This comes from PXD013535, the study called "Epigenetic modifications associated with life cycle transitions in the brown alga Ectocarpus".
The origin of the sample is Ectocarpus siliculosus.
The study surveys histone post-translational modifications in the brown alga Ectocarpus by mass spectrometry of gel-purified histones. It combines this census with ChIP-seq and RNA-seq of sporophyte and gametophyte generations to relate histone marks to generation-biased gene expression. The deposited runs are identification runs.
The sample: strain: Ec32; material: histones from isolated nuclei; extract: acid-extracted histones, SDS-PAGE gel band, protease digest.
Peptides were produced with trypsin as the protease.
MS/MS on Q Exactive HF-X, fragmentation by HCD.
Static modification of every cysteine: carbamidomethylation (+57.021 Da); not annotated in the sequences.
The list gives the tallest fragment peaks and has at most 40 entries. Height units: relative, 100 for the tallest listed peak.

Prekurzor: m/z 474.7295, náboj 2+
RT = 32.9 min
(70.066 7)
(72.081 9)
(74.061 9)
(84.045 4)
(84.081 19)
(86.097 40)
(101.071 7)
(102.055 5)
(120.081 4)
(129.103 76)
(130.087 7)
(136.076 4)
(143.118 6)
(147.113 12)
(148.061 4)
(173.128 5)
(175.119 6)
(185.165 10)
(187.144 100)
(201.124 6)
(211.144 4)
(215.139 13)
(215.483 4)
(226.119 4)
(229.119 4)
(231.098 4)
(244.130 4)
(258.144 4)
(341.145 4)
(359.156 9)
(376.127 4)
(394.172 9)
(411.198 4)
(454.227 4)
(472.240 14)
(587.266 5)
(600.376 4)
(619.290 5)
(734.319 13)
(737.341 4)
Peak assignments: 74.061 is a1; 84.045 is Imm-E-H2O; 84.081 is Imm-K-NH3; 86.097 is Imm-L/I; 102.055 is Imm-E; 148.061 is y1; 187.144 is a2; 201.124 is int. LD-CO; 215.139 is b2; 229.119 is int. LD; 244.130 is int. DK; 359.156 is y6-NH3++; 472.240 is int. LDDK; 619.290 is y5; 734.319 is y6
First choice: TLDDKIDE
Match confidence: 0.90
Alternatives: none in contention
Modifications: none
Explained intensity: 54%
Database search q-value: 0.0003
Protein match: Large ribosomal subunit protein bL32c (rpl32_1, D1J6Z0)
Protein's organism: Ectocarpus siliculosus
Neutral mass: 947.444 Da
Residues the ladder does not order: T1-L2, D4-D7